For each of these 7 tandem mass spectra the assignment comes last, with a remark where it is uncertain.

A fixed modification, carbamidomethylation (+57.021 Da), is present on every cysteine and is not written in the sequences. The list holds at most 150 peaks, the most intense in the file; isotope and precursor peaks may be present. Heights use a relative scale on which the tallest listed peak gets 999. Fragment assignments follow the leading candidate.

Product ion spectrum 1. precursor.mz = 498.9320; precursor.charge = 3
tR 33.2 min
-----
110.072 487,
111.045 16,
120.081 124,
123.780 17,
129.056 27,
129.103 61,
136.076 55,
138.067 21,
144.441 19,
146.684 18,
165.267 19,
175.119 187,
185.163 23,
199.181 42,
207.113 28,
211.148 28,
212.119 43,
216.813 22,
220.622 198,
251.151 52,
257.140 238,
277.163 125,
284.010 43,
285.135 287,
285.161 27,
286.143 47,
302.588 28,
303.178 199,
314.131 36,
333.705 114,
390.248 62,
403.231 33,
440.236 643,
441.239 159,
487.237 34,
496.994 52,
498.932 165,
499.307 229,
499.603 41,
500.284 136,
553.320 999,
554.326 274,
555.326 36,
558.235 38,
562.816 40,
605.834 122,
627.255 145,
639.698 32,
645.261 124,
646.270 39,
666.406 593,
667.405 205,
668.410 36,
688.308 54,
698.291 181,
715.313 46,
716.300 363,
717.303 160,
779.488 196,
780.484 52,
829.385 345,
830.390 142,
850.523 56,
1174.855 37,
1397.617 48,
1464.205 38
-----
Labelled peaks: 110.072 is imm H, 120.081 is imm F, 175.119 is y1, 220.622 is y3++, 251.151 is LH internal, 257.140 is a2, 277.163 is y4++, 285.135 is b2, 303.178 is y2, 314.131 is b6-H2O++, 333.705 is y5++, 390.248 is y6++, 440.236 is y3, 441.239 is y3 iso1, 498.932 is precursor+++, 553.320 is y4, 554.326 is y4 iso1, 555.326 is y4 iso2, 558.235 is b5, 605.834 is y11++, 627.255 is b6-H2O, 645.261 is b6, 646.270 is b6 iso1, 666.406 is y5, 667.405 is y5 iso1, 668.410 is y5 iso2, 688.308 is a7, 698.291 is b7-H2O, 716.300 is b7, 717.303 is b7 iso1, 779.488 is y6, 829.385 is b8, 830.390 is b8 iso1, 850.523 is y7
Leading candidate: HFSQ(deam)GSALILHQR (confidence 0.99)
Precursor mass error: +0.2 ppm
Matched intensity: 84%

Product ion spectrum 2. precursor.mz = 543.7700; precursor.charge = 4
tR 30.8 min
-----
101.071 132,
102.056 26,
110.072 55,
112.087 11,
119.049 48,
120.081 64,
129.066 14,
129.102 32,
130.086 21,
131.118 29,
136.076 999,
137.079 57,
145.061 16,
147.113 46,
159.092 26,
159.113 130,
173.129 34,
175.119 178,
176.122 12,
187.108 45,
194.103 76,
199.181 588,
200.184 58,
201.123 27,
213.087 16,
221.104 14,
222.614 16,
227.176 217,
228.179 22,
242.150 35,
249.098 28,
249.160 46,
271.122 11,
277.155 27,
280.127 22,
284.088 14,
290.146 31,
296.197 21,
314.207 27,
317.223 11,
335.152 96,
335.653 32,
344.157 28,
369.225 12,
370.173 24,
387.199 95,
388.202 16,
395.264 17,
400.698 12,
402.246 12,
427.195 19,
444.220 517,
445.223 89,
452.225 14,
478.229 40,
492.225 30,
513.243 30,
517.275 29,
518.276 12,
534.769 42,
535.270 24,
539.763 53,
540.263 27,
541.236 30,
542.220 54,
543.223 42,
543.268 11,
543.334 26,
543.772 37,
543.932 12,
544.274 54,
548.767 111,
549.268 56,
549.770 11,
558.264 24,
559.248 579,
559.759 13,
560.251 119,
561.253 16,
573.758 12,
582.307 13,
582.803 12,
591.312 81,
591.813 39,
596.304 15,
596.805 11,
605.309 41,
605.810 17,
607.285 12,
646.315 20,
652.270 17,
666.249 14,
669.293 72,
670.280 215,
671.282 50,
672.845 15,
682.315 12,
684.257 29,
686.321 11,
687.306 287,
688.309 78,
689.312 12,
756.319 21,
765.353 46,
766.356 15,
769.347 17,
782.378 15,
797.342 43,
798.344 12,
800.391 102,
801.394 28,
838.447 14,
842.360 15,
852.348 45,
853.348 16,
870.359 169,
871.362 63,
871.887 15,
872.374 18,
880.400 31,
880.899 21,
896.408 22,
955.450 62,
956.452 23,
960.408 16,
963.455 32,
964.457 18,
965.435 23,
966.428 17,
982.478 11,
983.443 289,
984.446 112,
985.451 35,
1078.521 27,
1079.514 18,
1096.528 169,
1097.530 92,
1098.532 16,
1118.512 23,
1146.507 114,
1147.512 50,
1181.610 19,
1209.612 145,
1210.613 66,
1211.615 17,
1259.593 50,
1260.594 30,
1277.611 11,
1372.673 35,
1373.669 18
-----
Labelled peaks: 101.071 is imm Q, 102.056 is imm E, 110.072 is imm H, 112.087 is imm R-NH3, 136.076 is imm Y, 137.079 is imm Y iso1, 159.113 is SV-CO internal, 173.129 is IS-CO internal, 175.119 is y1, 176.122 is y1 iso1, 187.108 is SV internal, 194.103 is y3++, 199.181 is a2, 200.184 is a2 iso1, 201.123 is IS internal, 213.087 is PD internal, 222.614 is y4++, 227.176 is b2, 228.179 is b2 iso1, 242.150 is LQ internal, 249.160 is IY-CO internal, 271.122 is y5-H2O++, 277.155 is IY internal, 280.127 is y5++, 290.146 is y2, 296.197 is b3-H2O, 314.207 is b3, 335.152 is y6-H2O++, 335.653 is y6-H2O++ iso1, 344.157 is y6++, 370.173 is y3-NH3, 387.199 is y3, 388.202 is y3 iso1, 395.264 is b4-H2O, 400.698 is y7++, 427.195 is y4-NH3, 444.220 is y4, 445.223 is y4 iso1, 452.225 is HSNI internal, 478.229 is SNIY internal, 539.763 is b10-H2O++, 540.263 is b10-H2O++ iso1, 541.236 is y5-H2O, 543.772 is precursor++++, 548.767 is b10++, 549.268 is b10++ iso1, 549.770 is b10++ iso2, 559.248 is y5, 560.251 is y5 iso1, 561.253 is y5 iso2, 596.304 is b11-H2O++, 596.805 is b11-H2O++ iso1, 605.309 is b11++, 605.810 is b11++ iso1, 669.293 is y6-H2O, 670.280 is y6-NH3, 671.282 is y6-NH3 iso1, 687.306 is y6, 688.309 is y6 iso1, 689.312 is y6 iso2, 782.378 is y7-H2O, 800.391 is y7, 801.394 is y7 iso1, 871.887 is y15-NH3++, 880.400 is y15++, 880.899 is y15++ iso1, 963.455 is y8, 964.457 is y8 iso1, 982.478 is b9, 1078.521 is b10-H2O, 1096.528 is b10, 1097.530 is b10 iso1, 1098.532 is b10 iso2, 1181.610 is a11, 1209.612 is b11, 1210.613 is b11 iso1, 1211.615 is b11 iso2, 1259.593 is y11-H2O, 1260.594 is y11-H2O iso1, 1277.611 is y11, 1372.673 is b12, 1373.669 is b12 iso1
Leading candidate: LISVDTEHSNIYLQN(deam)GPDR (confidence 0.99)
Precursor mass error: +0.7 ppm
Matched intensity: 74%

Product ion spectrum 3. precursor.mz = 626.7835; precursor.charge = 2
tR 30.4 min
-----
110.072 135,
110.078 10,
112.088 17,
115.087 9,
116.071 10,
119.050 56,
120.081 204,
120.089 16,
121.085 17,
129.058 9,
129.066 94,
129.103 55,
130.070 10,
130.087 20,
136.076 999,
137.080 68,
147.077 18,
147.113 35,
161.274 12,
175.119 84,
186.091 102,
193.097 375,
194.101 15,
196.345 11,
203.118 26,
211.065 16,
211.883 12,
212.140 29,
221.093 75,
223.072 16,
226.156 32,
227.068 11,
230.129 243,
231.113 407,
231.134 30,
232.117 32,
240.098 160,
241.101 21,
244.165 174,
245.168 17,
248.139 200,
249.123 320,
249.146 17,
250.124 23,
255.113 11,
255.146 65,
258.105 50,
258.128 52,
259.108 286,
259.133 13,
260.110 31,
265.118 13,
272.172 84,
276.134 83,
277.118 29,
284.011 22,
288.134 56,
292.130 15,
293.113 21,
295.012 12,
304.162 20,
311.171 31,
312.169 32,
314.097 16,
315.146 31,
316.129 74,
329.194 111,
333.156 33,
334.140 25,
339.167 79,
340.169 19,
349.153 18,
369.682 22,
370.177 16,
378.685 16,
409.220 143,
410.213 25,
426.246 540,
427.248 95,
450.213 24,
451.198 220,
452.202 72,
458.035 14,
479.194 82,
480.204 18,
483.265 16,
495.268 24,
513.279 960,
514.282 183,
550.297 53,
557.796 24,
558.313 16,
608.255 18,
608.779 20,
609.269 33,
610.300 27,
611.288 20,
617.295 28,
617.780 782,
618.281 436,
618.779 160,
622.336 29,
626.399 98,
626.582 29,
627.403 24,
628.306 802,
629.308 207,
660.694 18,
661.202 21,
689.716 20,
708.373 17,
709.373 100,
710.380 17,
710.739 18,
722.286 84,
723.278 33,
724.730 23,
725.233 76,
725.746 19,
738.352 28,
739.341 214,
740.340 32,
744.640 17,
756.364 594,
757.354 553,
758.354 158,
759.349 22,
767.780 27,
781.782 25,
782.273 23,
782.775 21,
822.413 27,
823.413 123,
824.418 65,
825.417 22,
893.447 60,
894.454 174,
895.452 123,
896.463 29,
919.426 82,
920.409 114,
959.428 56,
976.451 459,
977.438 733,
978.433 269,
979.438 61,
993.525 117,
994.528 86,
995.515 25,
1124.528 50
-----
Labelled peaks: 112.088 is imm R-NH3, 120.081 is imm F, 121.085 is imm F iso1, 136.076 is imm Y, 137.080 is imm Y iso1, 175.119 is y1, 193.097 is GY-CO internal, 194.101 is GY-CO internal iso1, 221.093 is GY internal, 248.139 is y5-H2O++, 249.123 is a2, 250.124 is a2 iso1, 255.146 is y2-NH3, 259.108 is b2-H2O, 260.110 is b2-H2O iso1, 272.172 is y2, 277.118 is b2, 292.130 is YQ internal, 312.169 is y3-NH3, 316.129 is b3-H2O, 329.194 is y3, 334.140 is b3, 339.167 is SPGP internal, 340.169 is SPGP internal iso1, 349.153 is GYQ internal, 369.682 is y7-H2O++, 378.685 is y7++, 409.220 is y4-NH3, 426.246 is y4, 427.248 is y4 iso1, 479.194 is b4-H2O, 495.268 is y5-H2O, 513.279 is y5, 514.282 is y5 iso1, 610.300 is y6-H2O, 617.780 is precursor-H2O++, 618.281 is precursor-H2O++ iso1, 618.779 is precursor-H2O++ iso2, 722.286 is b6-H2O, 738.352 is y7-H2O, 739.341 is y7-NH3, 740.340 is y7-NH3 iso1, 756.364 is y7, 919.426 is y8, 959.428 is y9-NH3, 976.451 is y9
Leading candidate: Q(deam)FGYQDSPGPR (confidence 0.65); alternatively QFGYQ(deam)DSPGPR (confidence 0.30)

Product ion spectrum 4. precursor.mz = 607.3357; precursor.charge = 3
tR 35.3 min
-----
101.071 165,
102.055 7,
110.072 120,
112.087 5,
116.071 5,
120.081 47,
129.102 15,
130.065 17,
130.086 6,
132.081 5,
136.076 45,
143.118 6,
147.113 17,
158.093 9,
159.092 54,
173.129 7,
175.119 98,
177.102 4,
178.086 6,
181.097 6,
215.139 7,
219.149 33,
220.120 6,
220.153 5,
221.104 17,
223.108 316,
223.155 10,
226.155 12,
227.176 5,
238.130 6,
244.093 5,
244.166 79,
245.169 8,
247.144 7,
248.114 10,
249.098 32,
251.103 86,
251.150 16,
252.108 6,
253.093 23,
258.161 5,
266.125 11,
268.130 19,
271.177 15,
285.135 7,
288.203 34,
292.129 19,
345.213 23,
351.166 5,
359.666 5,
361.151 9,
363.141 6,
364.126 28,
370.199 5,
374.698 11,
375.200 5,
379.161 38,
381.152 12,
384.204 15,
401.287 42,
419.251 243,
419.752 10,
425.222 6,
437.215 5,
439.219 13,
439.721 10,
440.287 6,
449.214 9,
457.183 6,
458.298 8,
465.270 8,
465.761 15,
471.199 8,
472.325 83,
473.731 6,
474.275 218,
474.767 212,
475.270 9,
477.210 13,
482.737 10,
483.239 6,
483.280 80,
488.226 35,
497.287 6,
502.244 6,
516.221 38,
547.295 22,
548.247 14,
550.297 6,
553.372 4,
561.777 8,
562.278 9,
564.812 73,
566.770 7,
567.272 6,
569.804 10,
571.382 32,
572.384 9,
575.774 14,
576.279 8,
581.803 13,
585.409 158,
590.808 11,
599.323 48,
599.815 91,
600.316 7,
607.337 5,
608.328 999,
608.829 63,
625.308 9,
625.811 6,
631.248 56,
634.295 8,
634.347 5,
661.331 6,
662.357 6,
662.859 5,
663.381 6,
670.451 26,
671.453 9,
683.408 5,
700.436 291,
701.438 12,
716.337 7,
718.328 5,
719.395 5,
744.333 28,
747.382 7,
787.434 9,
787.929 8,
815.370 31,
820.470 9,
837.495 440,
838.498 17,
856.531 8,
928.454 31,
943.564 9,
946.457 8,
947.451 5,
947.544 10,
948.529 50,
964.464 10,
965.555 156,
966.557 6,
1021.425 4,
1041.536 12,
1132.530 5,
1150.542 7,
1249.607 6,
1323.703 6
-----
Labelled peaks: 102.055 is imm E, 110.072 is imm H, 120.081 is imm F, 129.102 is y1-H2O, 130.086 is y1-NH3, 147.113 is y1, 159.092 is imm W, 219.149 is a2, 220.153 is a2 iso1, 226.155 is y2-H2O, 244.166 is y2, 245.169 is y2 iso1, 247.144 is b2, 345.213 is y3, 374.698 is b6++, 375.200 is b6++ iso1, 384.204 is b3, 439.219 is b7++, 439.721 is b7++ iso1, 440.287 is y4-H2O, 458.298 is y4, 473.731 is b8-H2O++, 482.737 is b8++, 483.239 is b8++ iso1, 497.287 is b4, 553.372 is y5-H2O, 566.770 is b9-H2O++, 567.272 is b9-H2O++ iso1, 571.382 is y5, 572.384 is y5 iso1, 575.774 is b9++, 576.279 is b9++ iso1, 607.337 is precursor+++, 625.308 is b10++, 625.811 is b10++ iso1, 634.347 is b5, 662.357 is y11++, 662.859 is y11++ iso1, 670.451 is y6, 671.453 is y6 iso1, 787.434 is y13++, 787.929 is y13++ iso1, 856.531 is y7, 943.564 is y8, 946.457 is b8-H2O, 947.451 is b8-H2O iso1, 964.464 is b8, 1132.530 is b9-H2O, 1150.542 is b9, 1249.607 is b10, 1323.703 is y11
Leading candidate: VFHIHNESWVLLTPK (confidence 0.90)
Precursor mass error: +3.9 ppm
Matched intensity: 13%

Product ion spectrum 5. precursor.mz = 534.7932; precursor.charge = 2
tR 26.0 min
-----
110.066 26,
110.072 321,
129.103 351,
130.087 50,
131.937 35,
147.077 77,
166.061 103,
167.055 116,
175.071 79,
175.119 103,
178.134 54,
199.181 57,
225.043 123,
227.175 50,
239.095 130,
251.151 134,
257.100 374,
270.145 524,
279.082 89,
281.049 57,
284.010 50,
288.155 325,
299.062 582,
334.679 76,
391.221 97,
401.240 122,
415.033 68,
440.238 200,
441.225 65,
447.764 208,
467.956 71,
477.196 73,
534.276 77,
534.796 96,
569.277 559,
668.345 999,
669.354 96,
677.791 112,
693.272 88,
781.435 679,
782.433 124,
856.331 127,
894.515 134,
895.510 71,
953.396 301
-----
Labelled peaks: 110.072 is imm H, 147.077 is a2, 175.071 is b2, 175.119 is y1, 199.181 is IL-CO internal, 227.175 is IL internal, 270.145 is b3-H2O, 288.155 is b3, 334.679 is y5++, 391.221 is y6++, 401.240 is b4, 440.238 is y3, 447.764 is y7++, 534.796 is precursor++, 569.277 is y4, 668.345 is y5, 669.354 is y5 iso1, 781.435 is y6, 782.433 is y6 iso1, 894.515 is y7
Leading candidate: SSILVQ(deam)HQR (confidence 0.85); alternatively SSILVQHQ(deam)R (confidence 0.10)
Precursor mass error: -0.5 ppm
Matched intensity: 60%

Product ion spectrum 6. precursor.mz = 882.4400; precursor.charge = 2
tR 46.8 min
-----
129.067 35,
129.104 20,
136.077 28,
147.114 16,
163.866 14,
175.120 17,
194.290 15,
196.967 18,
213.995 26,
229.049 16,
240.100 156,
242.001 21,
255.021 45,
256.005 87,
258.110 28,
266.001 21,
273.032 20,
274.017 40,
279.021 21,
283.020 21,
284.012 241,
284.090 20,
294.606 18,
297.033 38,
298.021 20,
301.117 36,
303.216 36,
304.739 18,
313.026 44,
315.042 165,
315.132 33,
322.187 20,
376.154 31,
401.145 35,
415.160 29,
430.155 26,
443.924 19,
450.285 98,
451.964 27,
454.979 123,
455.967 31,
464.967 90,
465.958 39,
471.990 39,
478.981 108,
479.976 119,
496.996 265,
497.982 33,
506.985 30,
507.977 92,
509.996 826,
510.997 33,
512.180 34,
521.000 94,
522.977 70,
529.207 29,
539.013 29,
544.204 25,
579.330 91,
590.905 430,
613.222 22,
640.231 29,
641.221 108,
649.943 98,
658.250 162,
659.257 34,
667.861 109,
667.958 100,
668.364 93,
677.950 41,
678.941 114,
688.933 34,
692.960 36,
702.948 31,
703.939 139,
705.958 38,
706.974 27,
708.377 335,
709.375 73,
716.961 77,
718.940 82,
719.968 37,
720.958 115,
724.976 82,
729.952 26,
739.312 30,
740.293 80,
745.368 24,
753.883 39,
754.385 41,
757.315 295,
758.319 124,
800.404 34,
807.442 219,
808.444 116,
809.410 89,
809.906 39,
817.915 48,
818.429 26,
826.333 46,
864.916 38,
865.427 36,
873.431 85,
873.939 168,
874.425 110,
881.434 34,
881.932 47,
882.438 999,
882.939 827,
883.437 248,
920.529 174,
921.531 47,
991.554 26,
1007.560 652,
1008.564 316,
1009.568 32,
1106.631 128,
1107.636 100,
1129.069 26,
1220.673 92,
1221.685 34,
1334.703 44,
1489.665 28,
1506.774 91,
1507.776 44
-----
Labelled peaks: 129.104 is y1-H2O, 147.114 is y1, 240.100 is b2-H2O, 258.110 is b2, 301.117 is QGD internal, 303.216 is y2, 315.132 is b3, 401.145 is GDNN internal, 415.160 is QGDN internal, 450.285 is y3, 544.204 is b5, 579.330 is y4, 640.231 is b6-H2O, 641.221 is b6-NH3, 658.250 is b6, 659.257 is b6 iso1, 667.861 is y11++, 668.364 is y11++ iso1, 708.377 is y5, 709.375 is y5 iso1, 739.312 is b7-H2O, 740.293 is b7-NH3, 745.368 is y13-NH3++, 753.883 is y13++, 754.385 is y13++ iso1, 757.315 is b7, 758.319 is b7 iso1, 807.442 is y6, 808.444 is y6 iso1, 809.410 is y14-NH3++, 809.906 is y14-NH3++ iso1, 817.915 is y14++, 826.333 is b8-H2O, 873.431 is precursor-H2O++, 873.939 is precursor-H2O++ iso1, 882.438 is precursor++, 882.939 is precursor++ iso1, 883.437 is precursor++ iso2, 920.529 is y7, 921.531 is y7 iso1, 1007.560 is y8, 1008.564 is y8 iso1, 1009.568 is y8 iso2, 1106.631 is y9, 1107.636 is y9 iso1, 1220.673 is y10, 1221.685 is y10 iso1, 1334.703 is y11, 1506.774 is y13, 1507.776 is y13 iso1
Leading candidate: (ac)-SQGDNNVSLVEEFRK (confidence 0.99)
Precursor mass error: +9.6 ppm
Matched intensity: 57%

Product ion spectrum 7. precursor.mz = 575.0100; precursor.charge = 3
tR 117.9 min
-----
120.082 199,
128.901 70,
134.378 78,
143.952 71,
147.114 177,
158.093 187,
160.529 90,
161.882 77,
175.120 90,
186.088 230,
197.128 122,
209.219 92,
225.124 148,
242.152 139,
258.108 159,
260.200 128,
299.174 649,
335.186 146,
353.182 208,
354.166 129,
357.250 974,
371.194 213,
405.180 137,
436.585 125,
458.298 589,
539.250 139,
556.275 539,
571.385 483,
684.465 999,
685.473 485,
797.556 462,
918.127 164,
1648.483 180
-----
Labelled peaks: 147.114 is y1, 158.093 is a2, 186.088 is b2, 242.152 is LQ internal, 258.108 is QE internal, 260.200 is y2, 299.174 is b3, 353.182 is LQE-H2O internal, 357.250 is y3, 371.194 is LQE internal, 458.298 is y4, 539.250 is b5-NH3, 556.275 is b5, 571.385 is y5, 684.465 is y6, 685.473 is y6 iso1, 797.556 is y7
Leading candidate: NALQELQQIIITPIK selected as M+1 (confidence 0.45); alternatively NALQELQ(deam)QIIITPIK (confidence 0.25); alternatively NALQELQQ(deam)IIITPIK (confidence 0.15)

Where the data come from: The sample was taken from Homo sapiens. The digestion used trypsin. Dissociation method: HCD.